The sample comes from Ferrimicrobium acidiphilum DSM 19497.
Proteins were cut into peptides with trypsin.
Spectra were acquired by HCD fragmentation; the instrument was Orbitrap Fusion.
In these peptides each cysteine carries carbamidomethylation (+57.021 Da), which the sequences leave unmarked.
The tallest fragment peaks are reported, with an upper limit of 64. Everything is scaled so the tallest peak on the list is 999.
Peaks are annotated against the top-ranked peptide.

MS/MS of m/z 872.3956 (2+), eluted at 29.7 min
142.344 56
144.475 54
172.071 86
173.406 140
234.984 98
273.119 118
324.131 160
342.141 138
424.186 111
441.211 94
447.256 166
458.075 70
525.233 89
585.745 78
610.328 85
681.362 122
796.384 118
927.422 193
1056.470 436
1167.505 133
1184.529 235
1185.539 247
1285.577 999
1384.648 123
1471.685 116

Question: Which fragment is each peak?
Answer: 447.256: y5, 610.328: y6 +Y, 681.362: y7 +A, 796.384: y8 +D, 927.422: y9 +M, 1056.470: y10 +E, 1184.529: y11 +Q, 1285.577: y12 +T, 1384.648: y13 +V, 1471.685: y14 +S, 172.071: b2 +GN, 273.119: b3 +T, 1167.505: y11-NH3, 342.141: b4-H2O, 441.211: b5-H2O, 1185.539: y11 isotope

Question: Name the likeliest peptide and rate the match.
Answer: GNTSVTQEMDAYASAAK, 0.99

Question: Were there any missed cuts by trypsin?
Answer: Count: 0.

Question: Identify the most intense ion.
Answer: The peak at m/z 1285.577 belongs to y12, i.e. the last 12 residues (TQEMDAYASAAK), charge 1+.

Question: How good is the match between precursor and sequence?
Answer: The computed m/z is 872.3963; the error is therefore -0.8 ppm.